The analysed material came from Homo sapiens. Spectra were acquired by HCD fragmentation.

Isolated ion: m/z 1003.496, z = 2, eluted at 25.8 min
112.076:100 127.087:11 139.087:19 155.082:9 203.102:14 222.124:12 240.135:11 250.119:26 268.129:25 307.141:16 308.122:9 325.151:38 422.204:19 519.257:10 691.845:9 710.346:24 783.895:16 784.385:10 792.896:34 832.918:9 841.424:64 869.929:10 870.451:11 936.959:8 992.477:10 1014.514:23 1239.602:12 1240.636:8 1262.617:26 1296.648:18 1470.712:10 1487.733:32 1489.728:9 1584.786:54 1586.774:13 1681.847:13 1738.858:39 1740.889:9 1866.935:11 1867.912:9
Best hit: (ac)-PQGPPPQGGRPQGPPQGQSP 0.99
Mods: acetylation on the N-terminus
Formula: C86H132N28O28
Share of listed intensity explained: 86%
Species: Homo sapiens
Measured neutral mass: 2004.977 Da
Ion assignments: 112.076 a1, 841.424 y17^2, 1584.786 y16, 1738.858 y18, 325.151 b3, 792.896 y16^2, 1487.733 y15, 250.119 b2-H2O, 1262.617 y13, 268.129 b2, 710.346 y7, 1014.514 b10, 422.204 b4, 1296.648 b13, 307.141 b3-H2O, 783.895 y16-H2O^2, 203.102 y2, 1681.847 y17, 1866.935 y19, 127.087 GP-CO internal, 240.135 a2, 992.477 y10, 869.929 y18^2, 519.257 b5, 1470.712 y15-NH3, 784.385 y16-NH3^2, 832.918 y17-NH3^2, 308.122 b3-NH3, 155.082 GP internal, 936.959 b19-H2O^2